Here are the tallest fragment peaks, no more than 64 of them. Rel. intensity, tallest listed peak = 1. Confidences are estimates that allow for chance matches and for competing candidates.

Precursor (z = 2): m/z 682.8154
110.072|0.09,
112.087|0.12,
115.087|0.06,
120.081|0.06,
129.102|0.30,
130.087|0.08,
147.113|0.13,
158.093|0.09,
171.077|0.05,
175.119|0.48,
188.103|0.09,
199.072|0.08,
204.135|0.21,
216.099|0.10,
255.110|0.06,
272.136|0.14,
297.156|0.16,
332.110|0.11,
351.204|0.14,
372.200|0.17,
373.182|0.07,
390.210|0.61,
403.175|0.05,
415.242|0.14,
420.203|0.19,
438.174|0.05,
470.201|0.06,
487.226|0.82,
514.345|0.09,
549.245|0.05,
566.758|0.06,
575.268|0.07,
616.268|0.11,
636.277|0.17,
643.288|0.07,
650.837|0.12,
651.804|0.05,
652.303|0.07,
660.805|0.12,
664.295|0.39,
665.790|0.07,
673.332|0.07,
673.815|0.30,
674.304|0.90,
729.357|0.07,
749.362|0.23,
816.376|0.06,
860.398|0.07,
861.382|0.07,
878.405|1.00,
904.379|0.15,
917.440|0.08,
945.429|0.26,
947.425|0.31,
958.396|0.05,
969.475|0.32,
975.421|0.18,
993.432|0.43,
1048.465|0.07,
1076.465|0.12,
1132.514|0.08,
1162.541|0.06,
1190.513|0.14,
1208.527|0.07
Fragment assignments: 175.119 y(1) | 749.362 y(6) | 272.136 b(2) | 373.182 b(3) | 616.268 b(5) | 860.398 b(7) | 1076.465 b(9) | 1190.513 b(10) | 158.093 y(1)-NH3 | 487.226 y(4)-H2O | 975.421 y(8)-NH3 | 255.110 b(2)-NH3 | 1048.465 a(9) | 673.815 precursor-H2O²⁺ | 674.304 precursor-NH3²⁺ | 112.087 R-NH3 immonium | 120.081 F immonium
Best hit: DRTQDFPESNR
Assignment confidence: 98%
Mods: none; Cleavages seen: 6 of 10; Protein: Fidgetin-like protein 1 (FIGNL1, Q6PIW4); Location: 171-181; Neutral mass: 1363.616 Da; Stretches of unproven order: D1-R2, Q4-D5, F6-P7, E8-S9

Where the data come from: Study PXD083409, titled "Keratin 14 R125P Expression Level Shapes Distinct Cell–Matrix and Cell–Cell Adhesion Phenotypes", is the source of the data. The sample was sourced from Homo sapiens. Cells grown 72 h, crosslinked with DTBP, lysed in RIPA, cell bodies washed off, adhesion complexes scraped, acetone-precipitated, in-gel trypsin digested; nanoLC-MS/MS (UltiMate 3000, Q Exactive HF, 60 min gradient), Mascot/Scaffold spectral counting. Sample conditions: material: integrin adhesion complexes from keratinocytes; time: 72 h culture; extract: DTBP-crosslinked integrin adhesion complex isolation, in-gel trypsin digestion. Digestion enzyme: trypsin. Instrument | Q Exactive HF.